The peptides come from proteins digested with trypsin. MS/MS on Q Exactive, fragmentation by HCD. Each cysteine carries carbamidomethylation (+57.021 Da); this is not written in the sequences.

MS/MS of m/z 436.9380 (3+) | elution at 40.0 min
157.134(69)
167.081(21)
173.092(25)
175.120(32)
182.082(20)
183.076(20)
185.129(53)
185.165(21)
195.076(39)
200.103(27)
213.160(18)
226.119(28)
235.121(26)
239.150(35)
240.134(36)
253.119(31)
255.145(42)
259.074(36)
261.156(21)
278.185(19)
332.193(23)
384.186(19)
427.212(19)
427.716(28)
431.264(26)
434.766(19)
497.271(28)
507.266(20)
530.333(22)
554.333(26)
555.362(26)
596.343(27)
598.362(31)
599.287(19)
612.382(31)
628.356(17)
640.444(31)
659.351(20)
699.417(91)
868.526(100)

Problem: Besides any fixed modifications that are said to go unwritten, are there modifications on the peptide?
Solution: No modification to report.

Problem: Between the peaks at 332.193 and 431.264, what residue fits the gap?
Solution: Here the gap is 99.071, a match for valine (V) with its residue mass of 99.068.

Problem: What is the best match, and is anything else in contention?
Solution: LAQKPQIVVANK, 0.99

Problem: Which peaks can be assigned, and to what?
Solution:
mz,ion
157.134,a2
185.129,b2
261.156,y2
332.193,y3
431.264,y4
434.766,y8^2+
530.333,y5
554.333,y10-17^2+
598.362,y11^2+
868.526,y8

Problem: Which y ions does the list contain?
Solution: y2, y3, y4, y5, y8 and y11.

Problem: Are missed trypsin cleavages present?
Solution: Zero missed sites.

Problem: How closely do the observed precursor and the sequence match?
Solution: A theoretical m/z of 436.9381 puts the error at -0.3 ppm.